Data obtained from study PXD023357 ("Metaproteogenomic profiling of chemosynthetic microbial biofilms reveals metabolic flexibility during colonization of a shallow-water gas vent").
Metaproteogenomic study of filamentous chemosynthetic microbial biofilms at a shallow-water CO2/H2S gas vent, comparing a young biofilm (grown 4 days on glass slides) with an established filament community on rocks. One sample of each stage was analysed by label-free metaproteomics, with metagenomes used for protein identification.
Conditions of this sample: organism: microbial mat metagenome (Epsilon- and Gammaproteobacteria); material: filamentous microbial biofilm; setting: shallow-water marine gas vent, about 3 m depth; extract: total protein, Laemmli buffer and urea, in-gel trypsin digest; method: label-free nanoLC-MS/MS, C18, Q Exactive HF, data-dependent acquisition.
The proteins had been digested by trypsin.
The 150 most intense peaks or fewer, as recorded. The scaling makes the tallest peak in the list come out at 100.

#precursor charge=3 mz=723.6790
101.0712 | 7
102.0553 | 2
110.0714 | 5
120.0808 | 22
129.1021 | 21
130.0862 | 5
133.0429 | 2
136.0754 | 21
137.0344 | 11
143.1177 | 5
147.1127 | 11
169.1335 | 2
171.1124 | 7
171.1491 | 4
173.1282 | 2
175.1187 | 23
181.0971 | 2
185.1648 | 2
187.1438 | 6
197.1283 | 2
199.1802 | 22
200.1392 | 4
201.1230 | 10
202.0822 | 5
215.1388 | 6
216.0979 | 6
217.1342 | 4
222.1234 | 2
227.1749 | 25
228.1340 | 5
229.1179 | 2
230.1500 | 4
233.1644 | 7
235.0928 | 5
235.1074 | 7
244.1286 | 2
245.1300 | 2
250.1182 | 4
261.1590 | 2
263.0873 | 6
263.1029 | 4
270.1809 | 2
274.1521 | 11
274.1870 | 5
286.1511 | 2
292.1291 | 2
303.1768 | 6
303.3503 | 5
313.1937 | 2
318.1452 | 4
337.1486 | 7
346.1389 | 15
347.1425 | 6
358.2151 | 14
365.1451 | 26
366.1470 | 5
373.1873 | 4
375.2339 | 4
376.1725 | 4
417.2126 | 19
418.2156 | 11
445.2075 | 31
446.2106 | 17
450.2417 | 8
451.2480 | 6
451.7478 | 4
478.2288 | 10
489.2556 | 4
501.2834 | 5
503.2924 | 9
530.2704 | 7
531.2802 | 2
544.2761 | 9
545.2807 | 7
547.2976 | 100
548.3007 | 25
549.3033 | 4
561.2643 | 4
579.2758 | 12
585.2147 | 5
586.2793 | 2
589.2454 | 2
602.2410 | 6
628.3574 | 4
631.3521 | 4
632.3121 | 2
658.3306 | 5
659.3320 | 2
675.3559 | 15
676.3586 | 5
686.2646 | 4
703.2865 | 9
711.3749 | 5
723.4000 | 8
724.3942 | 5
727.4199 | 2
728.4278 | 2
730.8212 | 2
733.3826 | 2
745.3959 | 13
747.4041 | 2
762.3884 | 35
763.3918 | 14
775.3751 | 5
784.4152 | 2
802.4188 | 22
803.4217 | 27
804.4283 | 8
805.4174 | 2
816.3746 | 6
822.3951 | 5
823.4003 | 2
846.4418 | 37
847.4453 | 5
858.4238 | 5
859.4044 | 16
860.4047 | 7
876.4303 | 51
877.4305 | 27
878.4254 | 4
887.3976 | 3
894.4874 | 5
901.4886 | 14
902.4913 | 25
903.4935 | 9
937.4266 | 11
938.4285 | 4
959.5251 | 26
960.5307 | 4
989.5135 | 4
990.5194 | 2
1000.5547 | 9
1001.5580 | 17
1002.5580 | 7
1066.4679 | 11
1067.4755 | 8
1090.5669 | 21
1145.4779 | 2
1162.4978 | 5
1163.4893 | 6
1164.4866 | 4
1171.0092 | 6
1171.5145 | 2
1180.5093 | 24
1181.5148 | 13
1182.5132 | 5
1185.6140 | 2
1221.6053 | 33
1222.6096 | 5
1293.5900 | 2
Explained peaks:
| m/z | ion |
|---|---|
| 175.1187 | y1 |
| 303.1768 | y2 |
| 450.2417 | y3 |
| 547.2976 | y4 |
| 274.1521 | y4^2 |
| 675.3559 | y5 |
| 762.3884 | y6 |
| 876.4303 | y7 |
| 989.5135 | y8 |
| 228.1340 | b3 |
| 365.1451 | b4 |
| 478.2288 | b5 |
| 579.2758 | b6 |
| 822.3951 | b8 |
| 937.4266 | b9 |
| 1066.4679 | b10 |
| 1180.5093 | b11 |
| 1293.5900 | b12 |
| 286.1511 | y2-NH3 |
| 530.2704 | y4-NH3 |
| 658.3306 | y5-NH3 |
| 373.1873 | y6-NH3^2 |
| 858.4238 | y7-H2O |
| 859.4044 | y7-NH3 |
| 561.2643 | b6-H2O |
| 1162.4978 | b11-H2O |
| 1163.4893 | b11-NH3 |
| 200.1392 | a3 |
| 337.1486 | a4 |
| 101.0712 | immonium Q |
| 102.0553 | immonium E |
| 120.0808 | immonium F |
| 366.1470 | b4 13C |
| 548.3007 | y4 13C |
| 549.3033 | y4 13C2 |
| 659.3320 | y5-NH3 13C |
| 676.3586 | y5 13C |
| 763.3918 | y6 13C |
| 823.4003 | b8 13C |
| 860.4047 | y7-NH3 13C |
| 877.4305 | y7 13C |
| 938.4285 | b9 13C |
| 990.5194 | y8 13C |
| 1067.4755 | b10 13C |
| 1164.4866 | b11-NH3 13C |
| 1181.5148 | b11 13C |
| 1182.5132 | b11 13C2 |
Sequence: GGLDLTKDDENINSQPFQR with a sodium ion in place of a proton (+21.982 Da); the site is not settled
Chance of being right: 0.90